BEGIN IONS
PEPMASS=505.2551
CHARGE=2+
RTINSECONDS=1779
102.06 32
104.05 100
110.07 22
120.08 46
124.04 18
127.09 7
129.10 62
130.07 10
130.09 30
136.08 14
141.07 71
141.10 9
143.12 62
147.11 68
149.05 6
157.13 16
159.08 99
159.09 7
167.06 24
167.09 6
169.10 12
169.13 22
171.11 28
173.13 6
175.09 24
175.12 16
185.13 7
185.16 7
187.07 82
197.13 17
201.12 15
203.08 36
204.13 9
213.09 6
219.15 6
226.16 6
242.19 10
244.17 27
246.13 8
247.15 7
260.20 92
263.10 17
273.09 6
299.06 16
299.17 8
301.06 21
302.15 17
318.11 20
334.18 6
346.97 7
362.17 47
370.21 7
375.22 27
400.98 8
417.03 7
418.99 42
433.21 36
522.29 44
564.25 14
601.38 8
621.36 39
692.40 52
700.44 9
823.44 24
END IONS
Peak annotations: 147.11 is y1 +K; 260.20 is y2 +I; 375.22 is y3 +D; 522.29 is y4 +F; 621.36 is y5 +V; 692.40 is y6 +A; 823.44 is y7 +M; 187.07 is b2 +GE; 318.11 is b3 +M; 129.10 is y1-H2O; 130.09 is y1-NH3; 242.19 is y2-H2O; 159.08 is a2; 143.12 is int(AV-CO); 171.11 is int(AV); 175.09 is int(MA-CO); 203.08 is int(MA); 219.15 is int(VF-CO); 247.15 is int(VF); 263.10 is int(FD); 302.15 is int(MAV); 362.17 is int(VFD); 433.21 is int(AVFD); 102.06 is imm(E); 104.05 is imm(M); 120.08 is imm(F)
Hits:
  GEMAVFDIK (confidence 99%)
Molecular formula: C45H72N10O14S | Monoisotopic mass: 1008.4950 Da | Mass error: +0.6 ppm | Bond coverage: 7 of 8 | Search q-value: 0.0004 | Observed mass: 1008.496 Da | Order not fixed by the main ion series: G1-E2

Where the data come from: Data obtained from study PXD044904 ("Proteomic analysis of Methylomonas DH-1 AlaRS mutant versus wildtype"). This one is from Methylomonas sp. Proteolysis: trypsin. The spectra come from Q Exactive Plus, and fragmentation was by HCD.